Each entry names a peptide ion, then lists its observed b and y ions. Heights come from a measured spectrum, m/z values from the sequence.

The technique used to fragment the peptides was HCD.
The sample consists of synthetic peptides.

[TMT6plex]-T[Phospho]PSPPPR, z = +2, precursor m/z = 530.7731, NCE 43
175.119 : 440 (y1),
233.642 : 40 (y4^2+),
272.172 : 130 (y2),
369.224 : 200 (y3),
411.184 : 250 (b1),
466.277 : 999 (y4),
553.309 : 320 (y5),
595.269 : 70 (b3),
650.362 : 999 (y6)

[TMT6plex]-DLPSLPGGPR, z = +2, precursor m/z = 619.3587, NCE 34
175.119 : 90 (y1),
272.172 : 40 (y2),
345.197 : 819 (b1),
458.281 : 529 (b2),
483.267 : 200 (y5),
596.352 : 70 (y6),
642.366 : 200 (b4),
683.383 : 80 (y7),
755.450 : 549 (b5),
780.436 : 999 (y8),
893.520 : 739 (y9),
909.524 : 290 (b7),
966.546 : 190 (b8),
1063.599 : 60 (b9)

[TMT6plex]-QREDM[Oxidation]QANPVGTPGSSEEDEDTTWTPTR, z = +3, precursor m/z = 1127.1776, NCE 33
175.119 : 57 (y1),
358.229 : 19 (b1),
373.219 : 283 (y3),
379.703 : 339 (b4^2+),
453.221 : 19 (b5^2+),
474.267 : 207 (y4),
517.250 : 57 (b6^2+),
552.769 : 113 (b7^2+),
609.790 : 867 (b8^2+),
643.372 : 19 (b3),
658.317 : 415 (b9^2+),
660.346 : 94 (y5),
707.851 : 547 (b10^2+),
736.362 : 358 (b11^2+),
758.399 : 189 (b4),
761.394 : 75 (y6),
786.885 : 622 (b12^2+),
862.442 : 320 (y7),
863.923 : 38 (b14^2+),
904.384 : 773 (y16^2+),
907.439 : 38 (b15^2+),
950.955 : 38 (b16^2+),
954.908 : 94 (y17^2+),
977.469 : 113 (y8),
1015.476 : 38 (b17^2+),
1033.493 : 19 (b6),
1081.480 : 132 (y20^2+),
1104.531 : 57 (b7),
1106.511 : 999 (y9),
1137.511 : 75 (b19^2+),
1138.501 : 57 (y21^2+),
1218.573 : 245 (b8),
1221.538 : 75 (y10),
1259.546 : 57 (b21^2+),
1350.581 : 75 (y11),
1414.695 : 38 (b10),
1479.623 : 38 (y12),
1566.655 : 38 (y13),
1572.764 : 57 (b12),
1653.688 : 19 (y14),
1710.709 : 38 (y15),
1807.762 : 170 (y16),
1965.831 : 19 (y18)

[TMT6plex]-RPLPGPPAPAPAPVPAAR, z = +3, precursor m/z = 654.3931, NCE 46
175.119 : 280 (y1),
193.639 : 10 (b1^2+),
207.627 : 40 (y4^2+),
242.166 : 30 (b2^2+),
246.156 : 30 (y2),
257.161 : 90 (y5^2+),
298.708 : 200 (b3^2+),
305.687 : 30 (y6^2+),
317.193 : 20 (y3),
347.234 : 70 (b4^2+),
375.745 : 420 (b5^2+),
386.271 : 180 (b1),
389.732 : 10 (y8^2+),
414.246 : 589 (y4),
424.271 : 999 (b6^2+),
472.798 : 440 (b7^2+),
483.324 : 30 (b2),
508.316 : 210 (b8^2+),
513.314 : 50 (y5),
556.843 : 50 (b9^2+),
592.361 : 140 (b10^2+),
596.408 : 110 (b3),
606.348 : 10 (y13^2+),
610.367 : 490 (y6),
676.406 : 50 (b12^2+),
681.404 : 120 (y7),
693.461 : 30 (b4),
750.482 : 290 (b5),
778.457 : 390 (y8),
849.494 : 90 (y9),
944.588 : 20 (b7),
946.547 : 200 (y10),
1015.625 : 50 (b8),
1017.584 : 50 (y11),
1114.637 : 60 (y12),
1183.715 : 10 (b10)

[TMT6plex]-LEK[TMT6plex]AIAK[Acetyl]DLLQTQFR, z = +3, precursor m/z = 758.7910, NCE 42
175.119 : 290 (y1),
322.187 : 60 (y2),
343.254 : 190 (b1),
415.281 : 160 (b3^2+),
450.246 : 50 (y3),
450.800 : 340 (b4^2+),
472.297 : 190 (b2),
507.342 : 310 (b5^2+),
542.860 : 180 (b6^2+),
551.294 : 100 (y4),
627.913 : 110 (b7^2+),
679.352 : 130 (y5),
685.426 : 999 (b8^2+),
741.968 : 300 (b9^2+),
792.436 : 140 (y6),
798.510 : 70 (b10^2+),
829.555 : 50 (b3),
900.592 : 50 (b4),
902.038 : 50 (y13^2+),
905.520 : 350 (y7),
966.559 : 50 (y14^2+),
1013.676 : 50 (b5),
1020.547 : 140 (y8),
1050.627 : 40 (b14^2+),
1190.653 : 90 (y9),
1261.690 : 170 (y10),
1369.846 : 20 (b8),
1374.774 : 50 (y11),
1445.811 : 50 (y12)

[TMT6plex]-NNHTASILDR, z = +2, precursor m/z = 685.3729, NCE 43
175.119 : 999 (y1),
290.146 : 60 (y2),
344.213 : 210 (b1),
384.204 : 100 (b5^2+),
403.230 : 90 (y3),
427.720 : 210 (b6^2+),
458.256 : 250 (b2),
516.314 : 70 (y4),
595.315 : 190 (b3),
603.346 : 70 (y5),
674.383 : 140 (y6),
696.363 : 70 (b4),
767.400 : 90 (b5),
775.431 : 150 (y7),
854.432 : 80 (b6),
912.490 : 70 (y8),
1026.533 : 70 (y9)

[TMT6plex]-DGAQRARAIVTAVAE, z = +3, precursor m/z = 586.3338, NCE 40
148.060 : 999 (y1),
219.098 : 811 (y2),
318.166 : 21 (y3),
345.197 : 218 (b1),
379.211 : 52 (b5^2+),
402.219 : 21 (b2),
465.274 : 42 (y9^2+),
473.256 : 42 (b3),
492.780 : 62 (b7^2+),
528.299 : 73 (b8^2+),
584.841 : 73 (b9^2+),
601.314 : 21 (b4),
634.375 : 94 (b10^2+),
642.873 : 42 (y12^2+),
678.391 : 21 (y13^2+),
684.899 : 510 (b11^2+),
720.418 : 697 (b12^2+),
769.952 : 114 (b13^2+),
805.470 : 21 (b14^2+)

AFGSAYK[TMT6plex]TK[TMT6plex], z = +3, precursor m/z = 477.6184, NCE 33
219.113 : 90 (b2),
276.134 : 30 (b3),
376.276 : 140 (y1),
417.794 : 130 (y3^2+),
477.323 : 689 (y2),
499.326 : 280 (y4^2+),
534.845 : 180 (y5^2+),
578.361 : 160 (y6^2+),
606.871 : 999 (y7^2+),
680.405 : 30 (y8^2+)

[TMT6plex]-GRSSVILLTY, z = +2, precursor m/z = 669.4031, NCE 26
182.081 : 50 (y1),
283.129 : 260 (y2),
358.716 : 10 (b5^2+),
396.213 : 40 (y3),
415.258 : 80 (b6^2+),
471.800 : 350 (b7^2+),
509.297 : 20 (y4),
528.342 : 939 (b8^2+),
578.866 : 999 (b9^2+),
716.425 : 30 (b5),
829.509 : 120 (b6),
942.593 : 230 (b7),
1055.677 : 320 (b8),
1156.725 : 40 (b9)

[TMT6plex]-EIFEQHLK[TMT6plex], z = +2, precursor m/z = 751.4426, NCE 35
359.213 : 999 (b1),
376.276 : 689 (y1),
472.297 : 519 (b2),
489.360 : 519 (y2),
507.266 : 20 (b6^2+),
515.798 : 10 (y6^2+),
619.365 : 320 (b3),
626.419 : 340 (y3),
748.408 : 500 (b4),
754.477 : 100 (y4),
876.466 : 509 (b5),
883.520 : 90 (y5),
1013.525 : 210 (b6),
1030.588 : 120 (y6),
1126.609 : 60 (b7),
1143.672 : 70 (y7)

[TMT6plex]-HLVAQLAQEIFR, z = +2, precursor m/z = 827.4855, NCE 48
175.119 : 430 (y1),
322.187 : 130 (y2),
367.229 : 999 (b1),
435.271 : 140 (y3),
446.284 : 30 (b6^2+),
480.313 : 519 (b2),
564.314 : 40 (y4),
579.382 : 260 (b3),
650.419 : 190 (b4),
692.373 : 30 (y5),
763.410 : 50 (y6),
778.477 : 180 (b5),
876.494 : 30 (y7),
891.561 : 40 (b6),
962.598 : 40 (b7),
1004.552 : 20 (y8),
1075.589 : 40 (y9),
1174.658 : 50 (y10),
1287.742 : 30 (y11)

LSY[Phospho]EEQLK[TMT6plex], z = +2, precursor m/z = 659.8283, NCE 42
201.123 : 110 (b2),
376.276 : 999 (y1),
444.153 : 120 (b3),
489.360 : 669 (y2),
573.196 : 50 (b4),
617.418 : 330 (y3),
702.238 : 10 (b5),
746.461 : 240 (y4),
875.504 : 130 (y5),
1118.533 : 20 (y6),
1205.565 : 10 (y7)